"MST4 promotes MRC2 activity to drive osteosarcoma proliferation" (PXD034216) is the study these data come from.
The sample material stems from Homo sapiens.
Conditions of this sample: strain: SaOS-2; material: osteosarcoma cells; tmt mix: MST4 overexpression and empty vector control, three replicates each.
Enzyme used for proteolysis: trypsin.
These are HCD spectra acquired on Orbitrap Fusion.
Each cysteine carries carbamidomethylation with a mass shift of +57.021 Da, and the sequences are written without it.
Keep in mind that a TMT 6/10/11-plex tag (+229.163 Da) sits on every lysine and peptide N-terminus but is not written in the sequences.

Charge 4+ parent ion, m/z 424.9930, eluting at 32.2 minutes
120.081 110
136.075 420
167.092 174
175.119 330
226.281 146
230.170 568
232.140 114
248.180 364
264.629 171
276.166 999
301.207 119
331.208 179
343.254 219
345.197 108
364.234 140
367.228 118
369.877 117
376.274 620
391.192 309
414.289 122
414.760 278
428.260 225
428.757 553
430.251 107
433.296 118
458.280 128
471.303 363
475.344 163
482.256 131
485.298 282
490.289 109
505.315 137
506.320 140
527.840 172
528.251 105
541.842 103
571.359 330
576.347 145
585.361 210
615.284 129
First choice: LIDREIISHDTR 99%
Calculated monoisotopic mass: 1695.9471 Da
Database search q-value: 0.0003
Precursor neutral mass: 1695.943 Da
Ion assignments:
175.12	y1
230.17	cleaved tag
264.63	y4²⁺
276.17	y2
343.25	b1
364.23	b4²⁺
391.19	y3
428.76	b5²⁺
485.30	b6²⁺
528.25	y4
541.84	b7²⁺
571.36	b3
576.35	b8-H2O²⁺
585.36	b8²⁺
615.28	y5